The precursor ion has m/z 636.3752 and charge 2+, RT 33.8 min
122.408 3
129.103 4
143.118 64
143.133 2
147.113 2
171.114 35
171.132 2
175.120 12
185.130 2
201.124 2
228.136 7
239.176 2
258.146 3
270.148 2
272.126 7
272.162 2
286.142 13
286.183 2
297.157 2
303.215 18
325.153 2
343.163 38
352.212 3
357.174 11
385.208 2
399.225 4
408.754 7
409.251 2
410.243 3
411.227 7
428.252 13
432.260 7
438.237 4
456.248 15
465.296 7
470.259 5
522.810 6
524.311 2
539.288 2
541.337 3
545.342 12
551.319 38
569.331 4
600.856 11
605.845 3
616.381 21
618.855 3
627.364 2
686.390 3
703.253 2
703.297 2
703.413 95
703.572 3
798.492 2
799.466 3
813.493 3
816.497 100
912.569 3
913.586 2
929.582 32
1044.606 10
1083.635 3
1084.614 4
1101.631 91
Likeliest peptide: AVGDILSALEKR [confident]
Elemental formula: C55H98N16O18; Theoretical neutral mass: 1270.7245 Da; Share of listed intensity explained: 90%; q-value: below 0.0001; Species: Nitratidesulfovibrio vulgaris; Measured neutral mass: 1270.736 Da
Labelled peaks:
143.12,a2
171.11,b2
175.12,y1
185.13,internal AL
201.12,internal LS
228.14,b3
258.15,internal EK
272.13,internal VGD
272.16,internal LSA
286.14,internal GDI
303.22,y2
325.15,b4-H2O
343.16,b4
352.21,y6^2+
385.21,internal VGDI
399.23,internal GDIL
408.75,y7^2+
428.25,a5
432.26,y3
438.24,b5-H2O
456.25,b5
465.30,y8^2+
522.81,y9^2+
541.34,a6
545.34,y4
551.32,y10^2+
569.33,b6
600.86,y11^2+
616.38,y5
627.36,parent-H2O^2+
686.39,y6-NH3
703.41,y6
798.49,y7-H2O
799.47,y7-NH3
816.50,y7
929.58,y8
1044.61,y9
1084.61,y10-NH3
1101.63,y10

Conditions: Species listed for the study: Nitratidesulfovibrio vulgaris str. Hildenborough and Methanococcus maripaludis S2. Recorded for this sample: material: whole cells; medium: CCMA medium, anaerobic, 37 °C; time: stationary phase. The enzyme used for digestion was trypsin. Tandem mass spectra were obtained on Orbitrap Exploris 480 by means of HCD fragmentation.